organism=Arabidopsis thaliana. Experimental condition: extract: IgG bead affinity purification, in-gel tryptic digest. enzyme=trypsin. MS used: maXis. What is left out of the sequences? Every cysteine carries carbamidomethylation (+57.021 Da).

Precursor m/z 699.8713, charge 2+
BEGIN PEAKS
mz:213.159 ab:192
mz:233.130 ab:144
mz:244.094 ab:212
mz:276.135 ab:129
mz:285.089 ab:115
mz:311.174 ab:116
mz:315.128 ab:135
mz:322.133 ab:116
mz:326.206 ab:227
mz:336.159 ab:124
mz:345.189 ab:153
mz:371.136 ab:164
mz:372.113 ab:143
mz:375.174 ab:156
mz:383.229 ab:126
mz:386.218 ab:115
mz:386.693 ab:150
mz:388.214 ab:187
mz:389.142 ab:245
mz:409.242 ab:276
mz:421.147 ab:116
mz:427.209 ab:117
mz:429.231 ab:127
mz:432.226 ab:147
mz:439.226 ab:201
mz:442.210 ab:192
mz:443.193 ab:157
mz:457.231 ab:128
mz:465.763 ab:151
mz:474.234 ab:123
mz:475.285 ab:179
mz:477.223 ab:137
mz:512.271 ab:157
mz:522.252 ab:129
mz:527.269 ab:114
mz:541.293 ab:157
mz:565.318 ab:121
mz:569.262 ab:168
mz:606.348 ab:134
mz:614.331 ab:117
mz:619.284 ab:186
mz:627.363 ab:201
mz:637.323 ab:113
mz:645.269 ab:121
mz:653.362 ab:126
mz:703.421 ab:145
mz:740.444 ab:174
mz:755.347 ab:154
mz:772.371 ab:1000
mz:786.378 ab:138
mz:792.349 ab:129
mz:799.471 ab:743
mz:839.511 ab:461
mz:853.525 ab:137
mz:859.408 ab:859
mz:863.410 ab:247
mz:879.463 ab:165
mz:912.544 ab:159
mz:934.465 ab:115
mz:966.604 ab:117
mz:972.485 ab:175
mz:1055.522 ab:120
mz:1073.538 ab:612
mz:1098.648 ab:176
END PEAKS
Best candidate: [Acetyl]-GLLTLSPFHSER
Probability: 30%
Runners-up: none of these (70%)
Precursor neutral mass: 1397.728 Da
What each peak is:
BEGIN PEAKS
mz:213.159 ab:192 <n/a>
mz:233.130 ab:144 <n/a>
mz:244.094 ab:212 <n/a>
mz:276.135 ab:129 <n/a>
mz:285.089 ab:115 <n/a>
mz:311.174 ab:116 <n/a>
mz:315.128 ab:135 <n/a>
mz:322.133 ab:116 <n/a>
mz:326.206 ab:227 <b3>
mz:336.159 ab:124 <n/a>
mz:345.189 ab:153 <n/a>
mz:371.136 ab:164 <n/a>
mz:372.113 ab:143 <n/a>
mz:375.174 ab:156 <n/a>
mz:383.229 ab:126 <n/a>
mz:386.218 ab:115 <n/a>
mz:386.693 ab:150 <y6++>
mz:388.214 ab:187 <n/a>
mz:389.142 ab:245 <n/a>
mz:409.242 ab:276 <b4-H2O>
mz:421.147 ab:116 <n/a>
mz:427.209 ab:117 <n/a>
mz:429.231 ab:127 <n/a>
mz:432.226 ab:147 <n/a>
mz:439.226 ab:201 <n/a>
mz:442.210 ab:192 <n/a>
mz:443.193 ab:157 <n/a>
mz:457.231 ab:128 <n/a>
mz:465.763 ab:151 <n/a>
mz:474.234 ab:123 <n/a>
mz:475.285 ab:179 <n/a>
mz:477.223 ab:137 <n/a>
mz:512.271 ab:157 <n/a>
mz:522.252 ab:129 <n/a>
mz:527.269 ab:114 <n/a>
mz:541.293 ab:157 <n/a>
mz:565.318 ab:121 <n/a>
mz:569.262 ab:168 <n/a>
mz:606.348 ab:134 <n/a>
mz:614.331 ab:117 <n/a>
mz:619.284 ab:186 <n/a>
mz:627.363 ab:201 <b6>
mz:637.323 ab:113 <n/a>
mz:645.269 ab:121 <n/a>
mz:653.362 ab:126 <n/a>
mz:703.421 ab:145 <n/a>
mz:740.444 ab:174 <n/a>
mz:755.347 ab:154 <y6-NH3>
mz:772.371 ab:1000 <y6>
mz:786.378 ab:138 <n/a>
mz:792.349 ab:129 <n/a>
mz:799.471 ab:743 <n/a>
mz:839.511 ab:461 <n/a>
mz:853.525 ab:137 <n/a>
mz:859.408 ab:859 <y7>
mz:863.410 ab:247 <n/a>
mz:879.463 ab:165 <n/a>
mz:912.544 ab:159 <n/a>
mz:934.465 ab:115 <n/a>
mz:966.604 ab:117 <n/a>
mz:972.485 ab:175 <y8>
mz:1055.522 ab:120 <y9-H2O>
mz:1073.538 ab:612 <y9>
mz:1098.648 ab:176 <n/a>
END PEAKS